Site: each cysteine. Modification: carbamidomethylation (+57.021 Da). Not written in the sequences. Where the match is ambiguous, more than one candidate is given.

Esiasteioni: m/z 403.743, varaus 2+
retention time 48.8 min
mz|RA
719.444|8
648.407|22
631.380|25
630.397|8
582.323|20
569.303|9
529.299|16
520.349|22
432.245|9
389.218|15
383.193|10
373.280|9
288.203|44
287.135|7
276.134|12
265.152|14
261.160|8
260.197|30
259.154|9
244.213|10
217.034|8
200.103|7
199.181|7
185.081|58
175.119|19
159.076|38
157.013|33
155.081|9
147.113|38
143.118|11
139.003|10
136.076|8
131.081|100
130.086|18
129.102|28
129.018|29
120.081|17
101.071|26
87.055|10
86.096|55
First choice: SAQFILK
Chance of being right: 99%
PTMs: none; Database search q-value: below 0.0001; Precursor neutral mass: 805.471 Da; Order not shown by the fragments: none
Ion assignments:
- 86.096: imm L/I
- 101.071: imm Q
- 120.081: imm F
- 129.102: y1-H2O
- 130.086: y1-NH3
- 131.081: a2
- 147.113: y1
- 159.076: b2
- 200.103: AQ internal
- 260.197: y2
- 261.160: FI internal
- 276.134: QF internal
- 287.135: b3
- 373.280: y3
- 389.218: QFI internal
- 520.349: y4
- 631.380: y5-NH3
- 648.407: y5
- 719.444: y6

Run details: The sample was taken from Entamoeba histolytica HM-1:IMSS. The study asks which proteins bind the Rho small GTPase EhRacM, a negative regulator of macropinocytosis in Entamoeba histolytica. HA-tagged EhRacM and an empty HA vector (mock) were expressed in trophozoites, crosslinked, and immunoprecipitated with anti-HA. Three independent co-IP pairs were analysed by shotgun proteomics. The sample: strain: HM-1:IMSS; material: trophozoites; genotype: HA-EhRacM overexpression; treatment: DSP crosslinking; medium: BIS medium; extract: anti-HA co-immunoprecipitation eluate. Cleaved with trypsin. Acquisition was done on Orbitrap Fusion Lumos.